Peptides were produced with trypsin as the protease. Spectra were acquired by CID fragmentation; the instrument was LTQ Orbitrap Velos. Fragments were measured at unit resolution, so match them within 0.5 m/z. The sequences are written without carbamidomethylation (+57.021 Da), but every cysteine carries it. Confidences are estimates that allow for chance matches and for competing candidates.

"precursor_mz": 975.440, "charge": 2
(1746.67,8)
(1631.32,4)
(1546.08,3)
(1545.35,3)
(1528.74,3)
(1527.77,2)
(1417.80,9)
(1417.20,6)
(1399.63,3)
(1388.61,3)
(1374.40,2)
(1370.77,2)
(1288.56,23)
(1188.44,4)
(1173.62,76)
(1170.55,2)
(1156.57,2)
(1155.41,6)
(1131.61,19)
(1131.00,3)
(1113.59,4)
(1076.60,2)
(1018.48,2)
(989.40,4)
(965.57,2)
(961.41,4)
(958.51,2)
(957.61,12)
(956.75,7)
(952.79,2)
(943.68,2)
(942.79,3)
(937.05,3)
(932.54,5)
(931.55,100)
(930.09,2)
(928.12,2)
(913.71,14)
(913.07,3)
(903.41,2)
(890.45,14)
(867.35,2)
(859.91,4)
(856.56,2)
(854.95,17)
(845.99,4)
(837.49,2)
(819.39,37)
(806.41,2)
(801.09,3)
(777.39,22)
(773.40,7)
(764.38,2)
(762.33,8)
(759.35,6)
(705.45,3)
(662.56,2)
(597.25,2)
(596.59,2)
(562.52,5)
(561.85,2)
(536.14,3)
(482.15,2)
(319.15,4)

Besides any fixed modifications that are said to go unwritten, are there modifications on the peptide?
Yes. To report: methylation on E14.

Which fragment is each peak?
319.15 [y3 +DGK] | 562.52 [y5 +NE] | 705.45 [y6 +E[Methyl]] | 762.33 [y7 +G] | 819.39 [y8 +G] | 989.40 [y10 +GL] | 1076.60 [y11 +S] | 1173.62 [y12 +P] | 1288.56 [y13 +D] | 1417.80 [y14 +E] | 773.40 [y15++ +Q] | 854.95 [y16++ +Y] | 890.45 [y17++ +A] | 662.56 [b6] | 777.39 [b7 +D] | 961.41 [b9 +PS] | 1018.48 [b10 +G] | 1131.61 [b11 +L] | 1188.44 [b12 +G] | 1388.61 [b14 +GE[Methyl]] | 1746.67 [b17 +NED] | 1155.41 [y12-H2O] | 1399.63 [y14-H2O] | 1527.77 [y15-H2O] | 1528.74 [y15-NH3] | 759.35 [b7-H2O] | 856.56 [b8-H2O] | 1113.59 [b11-H2O] | 1170.55 [b12-H2O]

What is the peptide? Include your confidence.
{"GIAYQEDPSGLGGE[Methyl]NEDGK": "good, 85%"}

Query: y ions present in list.
y3, y5, y6, y7, y8, y10, y11, y12, y13, y14, y15, y16 and y17.

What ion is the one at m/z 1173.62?
The peak at m/z 1173.62 comes from y12, that is, the last 12 residues (PSGLGGENEDGK), charge 1+.

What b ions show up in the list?
b6, b7, b9, b10, b11, b12, b14 and b17.

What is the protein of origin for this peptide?
1,3-beta-glucanosyltransferase (BN1708_001148, A0A0G4MHH6), residues 43 to 61 (other genes whose proteins hold it: 4).